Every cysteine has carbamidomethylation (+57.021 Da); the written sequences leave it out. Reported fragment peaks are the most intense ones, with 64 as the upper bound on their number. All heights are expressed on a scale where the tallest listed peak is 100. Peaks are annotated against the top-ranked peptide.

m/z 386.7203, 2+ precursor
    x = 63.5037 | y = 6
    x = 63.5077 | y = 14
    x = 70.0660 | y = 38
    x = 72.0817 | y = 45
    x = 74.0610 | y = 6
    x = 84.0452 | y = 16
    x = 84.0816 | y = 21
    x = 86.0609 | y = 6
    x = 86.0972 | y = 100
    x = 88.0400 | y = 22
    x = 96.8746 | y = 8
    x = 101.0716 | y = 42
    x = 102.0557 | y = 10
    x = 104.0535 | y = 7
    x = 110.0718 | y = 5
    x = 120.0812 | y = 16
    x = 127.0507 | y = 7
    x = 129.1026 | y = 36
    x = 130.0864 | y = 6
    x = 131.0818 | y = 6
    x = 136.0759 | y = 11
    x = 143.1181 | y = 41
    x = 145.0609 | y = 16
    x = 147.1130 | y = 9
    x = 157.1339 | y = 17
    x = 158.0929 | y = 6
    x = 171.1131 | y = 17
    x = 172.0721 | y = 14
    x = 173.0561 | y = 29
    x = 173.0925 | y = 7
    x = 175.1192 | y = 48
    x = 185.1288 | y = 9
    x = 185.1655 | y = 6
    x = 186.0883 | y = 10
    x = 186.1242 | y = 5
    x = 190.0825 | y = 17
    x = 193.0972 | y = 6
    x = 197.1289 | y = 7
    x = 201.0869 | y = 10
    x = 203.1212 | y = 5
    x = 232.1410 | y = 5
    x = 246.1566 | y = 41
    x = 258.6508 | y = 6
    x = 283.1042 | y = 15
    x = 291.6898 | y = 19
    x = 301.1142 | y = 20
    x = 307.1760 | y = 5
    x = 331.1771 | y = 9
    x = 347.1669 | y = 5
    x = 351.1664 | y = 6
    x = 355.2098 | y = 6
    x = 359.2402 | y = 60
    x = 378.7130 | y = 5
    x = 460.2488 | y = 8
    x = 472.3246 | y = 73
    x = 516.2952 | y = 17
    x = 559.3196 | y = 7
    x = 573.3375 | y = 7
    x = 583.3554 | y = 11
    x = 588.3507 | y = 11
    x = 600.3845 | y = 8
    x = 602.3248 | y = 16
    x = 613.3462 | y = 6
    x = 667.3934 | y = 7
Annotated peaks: y1 at 175.1192, y2 at 246.1566, y3 at 359.2402, y4 at 472.3246, y5 at 600.3845, b2 at 173.0561, b3 at 301.1142, y1-NH3 at 158.0929, y5-NH3 at 583.3554, b3-H2O at 283.1042, a1 at 88.0400, a2 at 145.0609, internal LA-CO at 157.1339, internal LA at 185.1288, internal GQ at 186.0883, imm Q-NH3 at 84.0452, imm L/I at 86.0972, imm Q at 101.0716
Best hit: DGQLLAR [99%]
Chemical formula: C32H57N11O11
Theoretical neutral mass: 771.4239 Da
Matched intensity: 50%
Backbone bonds with an ion: 5 of 6
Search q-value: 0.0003

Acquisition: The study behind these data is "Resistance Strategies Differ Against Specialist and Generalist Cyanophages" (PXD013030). Experimental condition: organism: Synechococcus; treatment: cyanophage infection. Proteins were subjected to digestion with trypsin. Acquisition details: instrument Q Exactive, fragmentation HCD.